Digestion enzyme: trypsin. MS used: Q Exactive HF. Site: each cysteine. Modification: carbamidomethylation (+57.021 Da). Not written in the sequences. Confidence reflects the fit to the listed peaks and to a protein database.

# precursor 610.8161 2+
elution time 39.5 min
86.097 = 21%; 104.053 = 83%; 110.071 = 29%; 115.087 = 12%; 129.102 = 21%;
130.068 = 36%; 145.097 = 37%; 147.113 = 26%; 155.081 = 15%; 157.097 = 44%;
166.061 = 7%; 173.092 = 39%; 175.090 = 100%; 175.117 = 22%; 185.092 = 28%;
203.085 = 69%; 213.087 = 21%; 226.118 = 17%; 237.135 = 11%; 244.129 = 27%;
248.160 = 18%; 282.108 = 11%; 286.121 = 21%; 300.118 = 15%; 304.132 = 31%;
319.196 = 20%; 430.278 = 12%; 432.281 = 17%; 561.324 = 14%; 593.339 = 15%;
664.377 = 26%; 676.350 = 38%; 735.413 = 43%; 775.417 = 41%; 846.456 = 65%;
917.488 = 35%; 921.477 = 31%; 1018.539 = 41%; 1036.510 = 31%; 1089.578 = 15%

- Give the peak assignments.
  y1 = 147.11; y2 = 248.16; y3 = 319.20; y4 = 432.28; y5 = 561.32; y6 = 676.35; y7 = 775.42; y8 = 846.46; y9 = 917.49; y10 = 1018.54; y11 = 1089.58; b2 = 203.09; b3 = 304.13; y1-18 = 129.10; b3-18 = 286.12; a2 = 175.09; int(AT-28) = 145.10; int(AT-18) = 155.08; int(AT) = 173.09; int(ATA-18) = 226.12; int(ATA) = 244.13; L/I immonium = 86.10; M immonium = 104.05

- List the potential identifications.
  {"MATAAVDELATK": "99%"}